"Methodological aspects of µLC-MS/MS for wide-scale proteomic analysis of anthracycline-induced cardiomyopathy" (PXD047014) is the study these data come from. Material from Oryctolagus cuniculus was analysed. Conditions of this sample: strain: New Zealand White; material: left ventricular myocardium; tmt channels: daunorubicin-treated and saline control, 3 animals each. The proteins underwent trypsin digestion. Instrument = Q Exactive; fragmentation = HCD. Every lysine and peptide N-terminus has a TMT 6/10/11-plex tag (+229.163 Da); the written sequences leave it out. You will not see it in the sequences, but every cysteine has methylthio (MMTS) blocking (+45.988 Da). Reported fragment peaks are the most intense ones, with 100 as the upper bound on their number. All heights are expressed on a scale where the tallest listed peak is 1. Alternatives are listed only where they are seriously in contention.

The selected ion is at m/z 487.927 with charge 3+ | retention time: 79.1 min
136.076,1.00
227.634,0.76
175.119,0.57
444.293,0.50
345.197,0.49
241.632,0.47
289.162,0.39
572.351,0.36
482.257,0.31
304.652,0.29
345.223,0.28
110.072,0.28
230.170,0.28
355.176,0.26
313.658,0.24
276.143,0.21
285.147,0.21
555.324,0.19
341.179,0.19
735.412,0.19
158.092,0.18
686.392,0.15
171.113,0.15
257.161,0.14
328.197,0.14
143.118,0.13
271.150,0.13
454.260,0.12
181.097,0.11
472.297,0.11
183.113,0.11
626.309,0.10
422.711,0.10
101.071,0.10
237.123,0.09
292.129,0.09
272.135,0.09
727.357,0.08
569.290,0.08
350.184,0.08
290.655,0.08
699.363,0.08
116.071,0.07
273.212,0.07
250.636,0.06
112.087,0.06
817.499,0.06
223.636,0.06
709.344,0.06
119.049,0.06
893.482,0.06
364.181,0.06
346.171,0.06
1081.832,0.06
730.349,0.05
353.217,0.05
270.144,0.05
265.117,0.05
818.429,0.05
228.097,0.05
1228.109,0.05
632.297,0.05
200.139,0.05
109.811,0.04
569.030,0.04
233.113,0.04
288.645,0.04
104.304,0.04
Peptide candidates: {"DHSGTYQVAVR": "secure, 99%"}
Mods: only the fixed ones | Formula: C60[13C]4H101N18[15N]O20 | Explained intensity: 70% | Backbone bonds with an ion: 9 of 10 | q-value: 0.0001 | From protein: Myosin-binding protein C, cardiac-type (MYBPC3, A0A5F9D9Z5) | Position in protein: 1014-1024 | Organism: Oryctolagus cuniculus | Observed mass: 1460.759 Da | Order not fixed by the main ion series: A9-V10
Ions assigned: 101.071 is Imm-Q | 110.072 is Imm-H | 112.087 is Imm-R-NH3 | 136.076 is Imm-Y | 143.118 is internal-VA-CO | 158.092 is y1-NH3 | 171.113 is internal-VA | 175.119 is y1 | 230.170 is cleaved tag | 237.123 is internal-TY-CO | 241.632 is b2^2+ | 257.161 is y2-NH3 | 265.117 is internal-TY | 276.143 is b3-H2O^2+ | 285.147 is b3^2+ | 292.129 is internal-YQ | 304.652 is b4-H2O^2+ | 313.658 is b4^2+ | 328.197 is y3-NH3 | 345.197 is b1 | 345.223 is y3 | 355.176 is b5-H2O^2+ | 364.181 is b5^2+ | 444.293 is y4 | 454.260 is a2 | 482.257 is b2 | 555.324 is y5-NH3 | 569.290 is b3 | 572.351 is y5 | 626.309 is b4 | 699.363 is a5 | 709.344 is b5-H2O | 727.357 is b5 | 735.412 is y6 | 893.482 is y8